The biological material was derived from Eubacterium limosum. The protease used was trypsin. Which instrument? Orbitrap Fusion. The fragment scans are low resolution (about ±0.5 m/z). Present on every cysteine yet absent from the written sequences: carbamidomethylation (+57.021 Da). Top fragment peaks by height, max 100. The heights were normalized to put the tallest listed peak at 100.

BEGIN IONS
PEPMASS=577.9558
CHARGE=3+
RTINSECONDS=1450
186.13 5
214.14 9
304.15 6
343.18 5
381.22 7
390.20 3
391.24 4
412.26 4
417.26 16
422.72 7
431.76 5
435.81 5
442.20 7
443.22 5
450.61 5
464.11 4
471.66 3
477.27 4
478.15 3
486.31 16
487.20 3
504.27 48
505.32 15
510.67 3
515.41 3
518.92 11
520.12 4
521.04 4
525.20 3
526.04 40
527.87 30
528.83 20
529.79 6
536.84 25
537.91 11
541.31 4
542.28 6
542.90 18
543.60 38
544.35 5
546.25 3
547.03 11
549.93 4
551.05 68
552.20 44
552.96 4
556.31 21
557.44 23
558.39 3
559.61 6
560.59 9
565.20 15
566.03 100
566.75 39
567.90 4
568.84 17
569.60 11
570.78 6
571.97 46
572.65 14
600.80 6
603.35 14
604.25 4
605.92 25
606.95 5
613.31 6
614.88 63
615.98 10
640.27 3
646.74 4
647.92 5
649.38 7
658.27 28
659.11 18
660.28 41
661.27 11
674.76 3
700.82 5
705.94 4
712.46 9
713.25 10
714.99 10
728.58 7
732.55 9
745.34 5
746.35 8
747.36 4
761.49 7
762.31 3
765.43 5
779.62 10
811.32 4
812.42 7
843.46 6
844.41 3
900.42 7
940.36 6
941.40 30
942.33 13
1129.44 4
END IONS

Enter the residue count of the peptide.
Residue count: 16.

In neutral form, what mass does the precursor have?
Applying (m/z − 1.00728) × 3 yields 1730.846 Da.

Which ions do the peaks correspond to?
304.15: y2
417.26: y3
504.27: y4
603.35: y5
660.28: y6
761.49: y7
431.76: y8 2+
435.81: b8 2+
536.84: b10 2+
1129.44: b11
565.20: b11 2+
614.88: b12 2+
714.99: b14 2+
779.62: b15 2+
640.27: b6-H2O
527.87: b10-H2O 2+
556.31: b11-H2O 2+
605.92: b12-H2O 2+
486.31: b9 2+ or y4-H2O
658.27: b6 or b13 2+
571.97: prec-H2O 3+
505.32: y4 13C
604.25: y5 13C
661.27: y6 13C
762.31: y7 13C

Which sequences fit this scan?
1. SAIRDDPDTTGVSIER [0.99]

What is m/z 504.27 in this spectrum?
Ion y4 is the peak at m/z 504.27: the last 4 residues (SIER), charge 1+.

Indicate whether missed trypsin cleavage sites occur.
1 left uncut: after R4.

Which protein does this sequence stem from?
CCA tRNA nucleotidyltransferase (PTZ04_16115, A0ABT5US50), residues 175 to 190; it is shared, with other genes numbering 1.

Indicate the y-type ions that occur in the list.
y2, y3, y4, y5, y6, y7 and y8.